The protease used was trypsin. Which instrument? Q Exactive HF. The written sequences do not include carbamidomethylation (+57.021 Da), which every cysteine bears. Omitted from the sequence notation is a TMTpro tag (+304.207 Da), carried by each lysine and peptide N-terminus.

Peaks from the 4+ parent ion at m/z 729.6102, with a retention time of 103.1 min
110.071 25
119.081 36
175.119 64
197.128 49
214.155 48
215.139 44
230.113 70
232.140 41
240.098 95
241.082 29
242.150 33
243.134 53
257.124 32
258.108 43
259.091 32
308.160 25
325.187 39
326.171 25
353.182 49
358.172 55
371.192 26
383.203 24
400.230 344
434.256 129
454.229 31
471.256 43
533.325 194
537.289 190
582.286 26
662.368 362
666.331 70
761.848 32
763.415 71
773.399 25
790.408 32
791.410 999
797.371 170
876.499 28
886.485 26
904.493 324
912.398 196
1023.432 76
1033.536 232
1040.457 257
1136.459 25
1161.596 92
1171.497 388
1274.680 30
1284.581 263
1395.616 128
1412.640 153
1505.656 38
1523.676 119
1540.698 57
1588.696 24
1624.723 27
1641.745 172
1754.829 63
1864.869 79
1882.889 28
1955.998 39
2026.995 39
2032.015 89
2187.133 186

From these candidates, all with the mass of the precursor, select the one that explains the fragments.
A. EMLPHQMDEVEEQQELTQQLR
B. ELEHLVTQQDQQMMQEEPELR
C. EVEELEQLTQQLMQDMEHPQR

The answer is C, EVEELEQLTQQLMQDMEHPQR.

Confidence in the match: 99%
Peak identities:
* 110.07 = imm H
* 175.12 = y1
* 197.13 = int LT-18
* 214.16 = int QL-28
* 215.14 = int LT
* 230.11 = int TQ
* 240.10 = int EQ-18
* 241.08 = int EE-18
* 242.15 = int QL
* 243.13 = int EL
* 257.12 = int QQ
* 258.11 = int EQ
* 259.09 = int EE
* 353.18 = int LEQ-18
* 358.17 = int TQQ
* 371.19 = int LEQ
* 383.20 = y3-17
* 400.23 = y3
* 434.26 = b1
* 471.26 = int QLTQ
* 533.33 = b2
* 537.29 = y4
* 662.37 = b3
* 666.33 = y5
* 761.85 = y12-18^2+
* 763.42 = a4
* 773.40 = b4-18
* 791.41 = b4
* 797.37 = y6
* 876.50 = a5
* 886.49 = b5-18
* 904.49 = b5
* 912.40 = y7
* 1023.43 = y8-17
* 1033.54 = b6
* 1040.46 = y8
* 1161.60 = b7
* 1171.50 = y9
* 1274.68 = b8
* 1284.58 = y10
* 1395.62 = y11-17
* 1412.64 = y11
* 1523.68 = y12-17
* 1540.70 = y12
* 1624.72 = y13-17
* 1641.75 = y13
* 1754.83 = y14
* 1864.87 = y15-18
* 1882.89 = y15